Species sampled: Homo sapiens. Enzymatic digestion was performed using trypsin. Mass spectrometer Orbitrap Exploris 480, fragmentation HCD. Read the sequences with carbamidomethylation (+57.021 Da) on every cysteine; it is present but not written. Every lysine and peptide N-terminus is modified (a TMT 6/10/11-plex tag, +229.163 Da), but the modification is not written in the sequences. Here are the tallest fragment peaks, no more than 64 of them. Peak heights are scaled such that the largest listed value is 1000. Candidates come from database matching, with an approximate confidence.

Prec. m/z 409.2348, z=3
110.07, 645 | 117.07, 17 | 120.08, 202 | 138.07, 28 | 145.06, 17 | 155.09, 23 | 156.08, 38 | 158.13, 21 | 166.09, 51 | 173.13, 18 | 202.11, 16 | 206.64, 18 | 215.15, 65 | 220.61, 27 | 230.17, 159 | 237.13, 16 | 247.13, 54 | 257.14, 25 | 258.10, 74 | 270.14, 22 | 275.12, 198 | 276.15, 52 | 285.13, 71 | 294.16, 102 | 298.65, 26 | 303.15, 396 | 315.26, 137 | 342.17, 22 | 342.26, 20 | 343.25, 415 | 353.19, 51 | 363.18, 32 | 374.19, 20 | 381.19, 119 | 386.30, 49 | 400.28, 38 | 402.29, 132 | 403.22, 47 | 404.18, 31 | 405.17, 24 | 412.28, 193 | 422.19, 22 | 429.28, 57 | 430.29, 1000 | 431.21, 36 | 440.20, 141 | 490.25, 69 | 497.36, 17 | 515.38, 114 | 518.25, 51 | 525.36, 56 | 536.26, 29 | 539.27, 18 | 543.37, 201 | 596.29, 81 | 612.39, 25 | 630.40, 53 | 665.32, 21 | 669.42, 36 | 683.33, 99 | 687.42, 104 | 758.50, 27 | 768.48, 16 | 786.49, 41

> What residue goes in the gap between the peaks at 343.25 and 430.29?
A gap of 87.04 fits serine (S), residue mass 87.03.

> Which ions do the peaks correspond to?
[(166.09, "y1 +F"), (303.15, "y2 +H"), (440.20, "y3 +H"), (220.61, "y3++"), (539.27, "y4 +V"), (270.14, "y4++"), (596.29, "y5 +G"), (298.65, "y5++"), (683.33, "y6 +S"), (342.17, "y6++"), (343.25, "b1 +I"), (430.29, "b2 +S"), (543.37, "b3 +L"), (630.40, "b4 +S"), (687.42, "b5 +G"), (786.49, "b6 +V"), (285.13, "y2-H2O"), (422.19, "y3-H2O"), (665.32, "y6-H2O"), (412.28, "b2-H2O"), (525.36, "b3-H2O"), (612.39, "b4-H2O"), (669.42, "b5-H2O"), (768.48, "b6-H2O"), (315.26, "a1"), (402.29, "a2"), (515.38, "a3"), (117.07, "internal SG-CO"), (145.06, "internal SG"), (237.13, "internal VH"), (247.13, "internal HH-CO"), (275.12, "internal HH"), (294.16, "internal GVH"), (374.19, "internal VHH"), (381.19, "internal SGVH"), (431.21, "internal GVHH"), (110.07, "imm H"), (120.08, "imm F"), (230.17, "intact tag")]

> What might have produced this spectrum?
{"ISLSGVHHF": "99%"}